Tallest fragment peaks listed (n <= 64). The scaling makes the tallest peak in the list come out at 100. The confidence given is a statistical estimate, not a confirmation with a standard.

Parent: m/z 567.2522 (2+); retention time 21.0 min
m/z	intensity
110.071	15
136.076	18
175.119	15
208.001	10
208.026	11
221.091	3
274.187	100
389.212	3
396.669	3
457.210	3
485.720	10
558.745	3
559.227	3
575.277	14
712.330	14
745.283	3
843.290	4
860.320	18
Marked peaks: 175.12 (y1) | 274.19 (y2) | 389.21 (y3) | 575.28 (y5) | 712.33 (y6) | 457.21 (y8^2) | 485.72 (y9^2) | 221.09 (b2) | 559.23 (b5) | 745.28 (b7) | 860.32 (b8) | 843.29 (b8-NH3) | 558.75 (precursor-NH3^2) | 110.07 (imm. H) | 136.08 (imm. Y)
Suggested sequence: YGSNHADDVR - 99%
Error: +0.1 ppm | Matched intensity: 90% | Cleavages seen: 7 of 9 | Measured neutral mass: 1132.490 Da | Order not fixed by the main ion series: S3-N4, A6-D7

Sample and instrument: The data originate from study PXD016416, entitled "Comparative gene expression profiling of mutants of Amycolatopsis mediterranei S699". Biological source: Amycolatopsis mediterranei S699. Sample conditions: material: cells. Protease for the digest: trypsin. The mass spectrometer used for acquisition was Q Exactive.